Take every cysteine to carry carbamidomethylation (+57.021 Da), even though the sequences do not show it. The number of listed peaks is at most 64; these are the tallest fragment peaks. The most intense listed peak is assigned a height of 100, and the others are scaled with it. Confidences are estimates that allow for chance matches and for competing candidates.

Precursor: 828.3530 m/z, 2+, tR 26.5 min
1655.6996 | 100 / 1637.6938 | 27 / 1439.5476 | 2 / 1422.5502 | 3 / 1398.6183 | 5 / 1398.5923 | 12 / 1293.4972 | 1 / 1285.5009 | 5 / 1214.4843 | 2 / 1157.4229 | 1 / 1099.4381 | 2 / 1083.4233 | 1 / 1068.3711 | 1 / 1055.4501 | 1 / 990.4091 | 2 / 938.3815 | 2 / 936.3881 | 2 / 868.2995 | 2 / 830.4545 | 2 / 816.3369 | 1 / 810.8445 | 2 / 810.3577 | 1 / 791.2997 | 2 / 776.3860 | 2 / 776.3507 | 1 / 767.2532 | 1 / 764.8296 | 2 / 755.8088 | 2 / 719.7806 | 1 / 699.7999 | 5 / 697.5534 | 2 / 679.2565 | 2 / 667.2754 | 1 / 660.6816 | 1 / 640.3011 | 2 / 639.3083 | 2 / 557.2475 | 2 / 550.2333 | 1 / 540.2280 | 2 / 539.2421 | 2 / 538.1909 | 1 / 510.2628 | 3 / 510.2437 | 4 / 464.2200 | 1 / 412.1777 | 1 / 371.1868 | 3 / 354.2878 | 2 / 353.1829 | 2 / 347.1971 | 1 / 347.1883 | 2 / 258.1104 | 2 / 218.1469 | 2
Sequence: EQIADYCHEYEAK
Confidence: 0.99
Competing matches: -
Elemental formula: C71H102N18O26S
Mass error: -1.1 ppm
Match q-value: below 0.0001
Order not fixed by the main ion series: E1-Q2, A12-K13
Matched peaks:
y2+ 218.1469
b2+ 258.1104
y3+ 347.1883
b3-H2O+ 353.1829
b3+ 371.1868
y4+ 510.2628
b5-H2O+ 539.2421
b5-NH3+ 540.2280
y8++ 550.2333
b5+ 557.2475
y5+ 639.3083
y11++ 699.7999
b11++ 719.7806
y6+ 776.3507
y7+ 936.3881
y8+ 1099.4381
y9+ 1214.4843
y10+ 1285.5009
y11+ 1398.5923
prec+ 1655.6996

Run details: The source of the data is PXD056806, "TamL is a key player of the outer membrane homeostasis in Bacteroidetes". Organism: Flavobacterium johnsoniae. The sample: medium: CYE medium. Cleaved with trypsin. Instrument for these spectra: timsTOF Pro.